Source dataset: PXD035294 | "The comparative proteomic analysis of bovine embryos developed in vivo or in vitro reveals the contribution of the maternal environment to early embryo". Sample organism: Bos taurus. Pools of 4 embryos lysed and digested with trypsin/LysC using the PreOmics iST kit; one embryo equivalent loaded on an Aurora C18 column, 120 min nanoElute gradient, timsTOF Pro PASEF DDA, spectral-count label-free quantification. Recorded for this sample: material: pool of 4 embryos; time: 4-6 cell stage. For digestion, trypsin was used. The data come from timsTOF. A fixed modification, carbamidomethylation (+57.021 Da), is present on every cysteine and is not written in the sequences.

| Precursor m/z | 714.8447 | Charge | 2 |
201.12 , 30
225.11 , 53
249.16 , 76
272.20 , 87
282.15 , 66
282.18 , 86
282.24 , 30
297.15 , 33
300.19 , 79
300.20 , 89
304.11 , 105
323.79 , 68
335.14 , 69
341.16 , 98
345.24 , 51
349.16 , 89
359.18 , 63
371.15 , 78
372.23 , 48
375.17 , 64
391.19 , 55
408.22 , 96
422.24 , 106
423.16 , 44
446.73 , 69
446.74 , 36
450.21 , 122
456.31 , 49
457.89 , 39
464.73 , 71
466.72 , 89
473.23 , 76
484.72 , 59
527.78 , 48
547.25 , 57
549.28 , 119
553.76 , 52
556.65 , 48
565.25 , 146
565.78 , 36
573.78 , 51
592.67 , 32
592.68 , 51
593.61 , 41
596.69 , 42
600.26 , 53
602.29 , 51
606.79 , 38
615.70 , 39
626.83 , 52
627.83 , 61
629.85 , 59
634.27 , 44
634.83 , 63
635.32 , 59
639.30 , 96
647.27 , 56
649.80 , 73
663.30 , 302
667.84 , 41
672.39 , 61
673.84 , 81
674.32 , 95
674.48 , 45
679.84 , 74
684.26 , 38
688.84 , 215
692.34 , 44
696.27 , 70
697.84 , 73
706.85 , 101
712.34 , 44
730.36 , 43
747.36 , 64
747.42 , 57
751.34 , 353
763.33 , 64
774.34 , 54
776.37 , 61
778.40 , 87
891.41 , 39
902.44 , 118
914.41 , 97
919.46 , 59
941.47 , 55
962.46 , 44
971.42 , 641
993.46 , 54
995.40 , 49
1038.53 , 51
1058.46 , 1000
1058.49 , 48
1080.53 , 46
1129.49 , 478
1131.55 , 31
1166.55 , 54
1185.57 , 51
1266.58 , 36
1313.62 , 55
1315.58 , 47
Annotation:
349.16	y3 +DSK
450.21	y4 +T
549.28	y5 +V
751.34	y7 +SD
914.41	y8 +Y
971.42	y9 +G
1058.46	y10 +S
1129.49	y11 +A
565.25	y11²⁺
1315.58	y13 +SV
201.12	b2 +LS
300.19	b3 +V
1080.53	b11
649.80	y13-NH3²⁺
282.18	b3-H2O
747.36	b8-H2O
272.20	a3
304.11	TDS internal
Candidates:
* LSVASGYSDVTDSK (0.99)
Modifications: none
Molecular formula: C60H97N15O25
Share of listed intensity explained: 41%
Bonds covered: 10 of 13
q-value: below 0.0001
Measured neutral mass: 1427.675 Da